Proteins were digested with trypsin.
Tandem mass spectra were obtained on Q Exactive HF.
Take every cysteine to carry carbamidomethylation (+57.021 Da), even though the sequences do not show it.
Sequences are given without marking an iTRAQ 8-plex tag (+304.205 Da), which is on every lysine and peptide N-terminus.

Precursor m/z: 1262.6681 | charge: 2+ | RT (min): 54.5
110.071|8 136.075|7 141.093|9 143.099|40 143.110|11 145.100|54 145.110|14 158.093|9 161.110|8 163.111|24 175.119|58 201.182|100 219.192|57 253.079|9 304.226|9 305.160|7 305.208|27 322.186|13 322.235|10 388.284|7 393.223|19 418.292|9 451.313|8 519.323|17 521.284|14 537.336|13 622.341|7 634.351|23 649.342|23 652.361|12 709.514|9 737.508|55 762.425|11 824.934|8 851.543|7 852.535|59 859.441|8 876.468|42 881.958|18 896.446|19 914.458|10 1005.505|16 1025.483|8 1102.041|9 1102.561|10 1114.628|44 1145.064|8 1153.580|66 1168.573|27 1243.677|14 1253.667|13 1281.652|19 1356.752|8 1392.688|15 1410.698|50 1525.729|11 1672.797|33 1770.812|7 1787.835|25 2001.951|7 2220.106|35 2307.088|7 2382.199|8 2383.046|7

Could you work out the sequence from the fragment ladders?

The precursor has m/z 1262.6681 and charge 2+, which gives a neutral mass of 2523.322 Da.

The y ladder begins at 19.018 (water plus a proton) and is read from the C-terminus:
y1 175.119: +156.101 = R
y2 322.186: +147.067 = F
y3 393.223: +71.037 = A
y4 521.284: +128.061 = Q
y5 649.342: +128.058 = Q
y6 762.425: +113.083 = L/I
y7 876.468: +114.043 = N
y8 1005.505: +129.037 = E
y9 1168.573: +163.068 = Y
y10 1281.652: +113.079 = L/I
y11 1410.698: +129.046 = E
y12 1525.729: +115.031 = D
y13 1672.797: +147.068 = F
y14 1787.835: +115.038 = D
What remains between the final y ion and the whole peptide (MH+)? 736.49 = K(+304.21) with the terminal +304.21

Beginning at a proton (1.007), read the b ions from the N-terminus:
b1 737.508: +736.501 = K(+304.21) with the terminal +304.21
b2 852.535: +115.027 = D
b4 1114.628: +262.093 = perhaps D + F, or M + M (order unknown)
b5 1243.677: +129.049 = E
b6 1356.752: +113.075 = L/I

Answer: the peptide is KDFDEIYENIQQAFR, with calculated mass 2523.322 Da. Note that the steps do not separate L from I.

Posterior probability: 0.99
Explained peaks:
| m/z | ion |
|---|---|
| 175.119 | y1+ |
| 322.186 | y2+ |
| 393.223 | y3+ |
| 521.284 | y4+ |
| 649.342 | y5+ |
| 762.425 | y6+ |
| 876.468 | y7+ |
| 1005.505 | y8+ |
| 1168.573 | y9+ |
| 1281.652 | y10+ |
| 1410.698 | y11+ |
| 1525.729 | y12+ |
| 1672.797 | y13+ |
| 1787.835 | y14+ |
| 737.508 | b1+ |
| 852.535 | b2+ |
| 1114.628 | b4+ |
| 1243.677 | b5+ |
| 1356.752 | b6+ |
| 824.934 | b8++ |
| 881.958 | b9++ |
| 158.093 | y1-NH3+ |
| 305.160 | y2-NH3+ |
| 859.441 | y7-NH3+ |
| 1392.688 | y11-H2O+ |
| 1770.812 | y14-NH3+ |
| 709.514 | a1+ |
| 1253.667 | p-H2O++ |
| 136.075 | imm Y |